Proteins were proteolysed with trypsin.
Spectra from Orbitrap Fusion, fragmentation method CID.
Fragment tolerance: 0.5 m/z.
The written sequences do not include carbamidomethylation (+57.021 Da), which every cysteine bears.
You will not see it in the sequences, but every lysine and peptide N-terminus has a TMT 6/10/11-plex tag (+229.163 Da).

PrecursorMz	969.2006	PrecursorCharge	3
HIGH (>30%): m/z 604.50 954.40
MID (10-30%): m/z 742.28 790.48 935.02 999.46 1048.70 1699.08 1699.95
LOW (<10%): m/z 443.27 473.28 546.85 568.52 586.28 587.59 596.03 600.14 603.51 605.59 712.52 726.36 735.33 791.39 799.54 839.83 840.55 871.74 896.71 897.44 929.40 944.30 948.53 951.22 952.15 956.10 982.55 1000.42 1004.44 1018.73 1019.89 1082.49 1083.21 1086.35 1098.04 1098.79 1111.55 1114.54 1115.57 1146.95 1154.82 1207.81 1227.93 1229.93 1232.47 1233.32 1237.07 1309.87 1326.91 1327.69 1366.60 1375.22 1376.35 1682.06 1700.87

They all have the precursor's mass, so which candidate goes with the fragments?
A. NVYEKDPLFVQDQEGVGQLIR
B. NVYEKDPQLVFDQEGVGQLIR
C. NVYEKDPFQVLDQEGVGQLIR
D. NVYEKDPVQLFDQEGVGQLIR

Candidate C.

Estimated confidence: 0.99
Peak labels:
b2: 443.27
y5-H2O: 568.52
b6 2+: 604.50
y7: 742.28
b9 2+: 790.48
y8: 871.74
b11 2+: 896.71
b12 2+: 954.40
y9: 999.46
y9 iso1: 1000.42
y17 2+: 1086.35
b6: 1207.81
y11: 1227.93
y19 2+: 1232.47
y12: 1326.91
b20 2+: 1366.60
y15: 1699.08
y15 iso1: 1699.95